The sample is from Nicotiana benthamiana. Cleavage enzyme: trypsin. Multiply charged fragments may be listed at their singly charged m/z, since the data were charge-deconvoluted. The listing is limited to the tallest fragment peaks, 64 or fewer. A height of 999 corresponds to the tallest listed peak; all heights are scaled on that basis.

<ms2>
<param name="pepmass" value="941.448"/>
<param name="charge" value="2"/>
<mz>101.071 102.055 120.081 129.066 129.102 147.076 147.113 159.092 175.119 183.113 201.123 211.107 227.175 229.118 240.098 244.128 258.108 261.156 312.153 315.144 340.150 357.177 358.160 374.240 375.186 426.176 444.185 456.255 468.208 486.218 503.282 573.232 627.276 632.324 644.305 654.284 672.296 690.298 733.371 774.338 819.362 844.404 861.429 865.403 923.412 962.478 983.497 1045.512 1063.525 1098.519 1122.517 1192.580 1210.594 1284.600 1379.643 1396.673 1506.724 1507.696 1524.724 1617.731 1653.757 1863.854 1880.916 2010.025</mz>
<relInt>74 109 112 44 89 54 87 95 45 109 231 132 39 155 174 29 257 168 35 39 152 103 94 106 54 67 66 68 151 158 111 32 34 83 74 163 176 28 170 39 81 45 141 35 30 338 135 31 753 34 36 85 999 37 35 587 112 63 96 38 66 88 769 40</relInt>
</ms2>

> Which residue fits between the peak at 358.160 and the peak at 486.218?
The observed gap, 128.058, agrees with the residue mass of glutamine (Q), 128.059.

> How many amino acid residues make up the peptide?
15 residues.

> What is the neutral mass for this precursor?
It comes to 1880.881 Da, via (m/z − 1.00728) × 2.

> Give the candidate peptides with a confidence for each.
EVEQWFTTQTEELNK
Estimated confidence: high

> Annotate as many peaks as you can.
101.071 immonium Q, 102.055 a_1, 120.081 immonium F, 129.102 y_1-18, 147.113 y_1, 159.092 immonium W, 201.123 a_2, 211.107 b_2-18, 229.118 b_2, 240.098 internal EQ-18, 244.128 y_2-17, 258.108 internal EQ, 261.156 y_2, 315.144 internal QW, 340.150 b_3-18, 357.177 internal VEQ, 358.160 b_3, 374.240 y_3, 426.176 internal EQW-18, 444.185 internal EQW, 468.208 b_4-18, 486.218 b_4, 503.282 y_4, 632.324 y_5, 644.305 a_5, 654.284 b_5-18, 672.296 b_5, 733.371 y_6, 819.362 b_6, 844.404 y_7-17, 861.429 y_7, 962.478 y_8, 1045.512 y_9-18, 1063.525 y_9, 1192.580 y_10-18, 1210.594 y_10, 1379.643 y_11-17, 1396.673 y_11, 1506.724 y_12-18, 1507.696 y_12-17, 1524.724 y_12

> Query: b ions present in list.
b2, b3, b4, b5 and b6.

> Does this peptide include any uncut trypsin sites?
None were missed.

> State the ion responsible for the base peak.
At m/z 1210.594: y_10, corresponding to the last 10 residues (FTTQTEELNK), charge 1+.